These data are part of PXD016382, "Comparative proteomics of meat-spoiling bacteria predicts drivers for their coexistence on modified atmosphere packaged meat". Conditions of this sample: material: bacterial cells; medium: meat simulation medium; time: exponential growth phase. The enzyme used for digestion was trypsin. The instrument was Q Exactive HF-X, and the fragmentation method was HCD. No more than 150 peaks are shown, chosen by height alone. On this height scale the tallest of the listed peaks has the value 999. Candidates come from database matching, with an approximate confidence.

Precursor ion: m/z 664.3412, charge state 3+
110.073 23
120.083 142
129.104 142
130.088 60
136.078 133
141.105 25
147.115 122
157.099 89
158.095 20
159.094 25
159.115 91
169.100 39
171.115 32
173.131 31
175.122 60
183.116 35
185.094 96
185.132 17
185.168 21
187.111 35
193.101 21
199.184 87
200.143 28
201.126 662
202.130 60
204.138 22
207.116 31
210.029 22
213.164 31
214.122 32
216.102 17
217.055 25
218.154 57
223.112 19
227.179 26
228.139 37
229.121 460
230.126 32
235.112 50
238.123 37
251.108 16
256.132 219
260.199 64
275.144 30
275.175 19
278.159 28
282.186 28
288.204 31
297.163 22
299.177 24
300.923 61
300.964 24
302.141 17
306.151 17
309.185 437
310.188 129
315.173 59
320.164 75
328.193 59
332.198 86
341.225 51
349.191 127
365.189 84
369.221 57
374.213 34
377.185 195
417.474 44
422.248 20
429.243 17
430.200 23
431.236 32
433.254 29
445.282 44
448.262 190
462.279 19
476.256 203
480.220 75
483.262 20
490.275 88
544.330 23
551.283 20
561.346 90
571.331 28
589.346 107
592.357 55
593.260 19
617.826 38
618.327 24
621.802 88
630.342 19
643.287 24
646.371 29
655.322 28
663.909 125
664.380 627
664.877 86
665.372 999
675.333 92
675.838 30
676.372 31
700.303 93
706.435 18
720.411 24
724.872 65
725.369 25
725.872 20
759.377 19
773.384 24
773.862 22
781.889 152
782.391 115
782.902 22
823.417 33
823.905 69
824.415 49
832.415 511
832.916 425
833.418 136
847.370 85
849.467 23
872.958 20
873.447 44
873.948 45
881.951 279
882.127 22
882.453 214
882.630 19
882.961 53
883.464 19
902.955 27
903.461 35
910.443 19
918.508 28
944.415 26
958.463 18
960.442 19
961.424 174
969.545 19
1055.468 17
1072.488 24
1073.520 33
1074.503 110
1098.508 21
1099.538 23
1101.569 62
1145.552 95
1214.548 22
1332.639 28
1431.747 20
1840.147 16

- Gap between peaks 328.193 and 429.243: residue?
  Subtraction gives 101.050, which matches the residue mass of threonine (T) (101.048).

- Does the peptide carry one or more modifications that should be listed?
  The answer is no.

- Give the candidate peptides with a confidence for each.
  DLVTNVDRDNEQFLNAK (99%)

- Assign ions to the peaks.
  120.083 [imm F], 129.104 [y1-H2O+], 130.088 [y1-NH3+], 147.115 [y1+], 200.143 [y2-H2O+], 201.126 [a2+], 202.130 [a2+ M+1], 218.154 [y2+], 229.121 [b2+], 230.126 [b2+ M+1], 299.177 [internal LNA], 315.173 [y3-NH3+], 328.193 [b3+], 332.198 [y3+], 429.243 [b4+], 430.200 [internal TNVD], 445.282 [y4+], 592.357 [y5+], 617.826 [y10++], 618.327 [y10++ M+1], 675.333 [y11++], 675.838 [y11++ M+1], 720.411 [y6+], 724.872 [y12++], 725.369 [y12++ M+1], 725.872 [y12++ M+2], 773.384 [y13-NH3++], 781.889 [y13++], 782.391 [y13++ M+1], 823.417 [y14-H2O++], 823.905 [y14-NH3++], 832.415 [y14++], 832.916 [y14++ M+1], 833.418 [y14++ M+2], 881.951 [y15++], 882.453 [y15++ M+1], 882.961 [y15++ M+2], 883.464 [y15++ M+3], 1332.639 [y11-NH3+]